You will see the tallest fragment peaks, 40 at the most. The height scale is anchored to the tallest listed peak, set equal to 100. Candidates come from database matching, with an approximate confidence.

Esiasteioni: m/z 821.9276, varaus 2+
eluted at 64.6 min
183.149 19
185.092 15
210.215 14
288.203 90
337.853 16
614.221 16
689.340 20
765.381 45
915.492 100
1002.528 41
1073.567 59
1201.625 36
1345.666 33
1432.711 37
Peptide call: LPSGSGAASPTGSAVDIR (90%)
PTMs: none
Share of listed intensity explained: 88%
Cleavages seen: 8 of 17
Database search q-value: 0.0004
Protein match: Neuroblast differentiation-associated protein AHNAK (AHNAK, Q09666)
Peak labels: 915.49 (y9), 288.20 (y2), 1073.57 (y11), 765.38 (y17^2+), 1002.53 (y10), 1432.71 (y16), 1201.63 (y13), 1345.67 (y15), 183.15 (a2), 185.09 (internal PS)

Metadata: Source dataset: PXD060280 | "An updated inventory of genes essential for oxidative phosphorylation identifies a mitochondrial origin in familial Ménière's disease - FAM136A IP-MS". Organism of origin: Homo sapiens. Protein digestion was performed with trypsin. Fragmentation was carried out by HCD, with Orbitrap Exploris 480 as the instrument.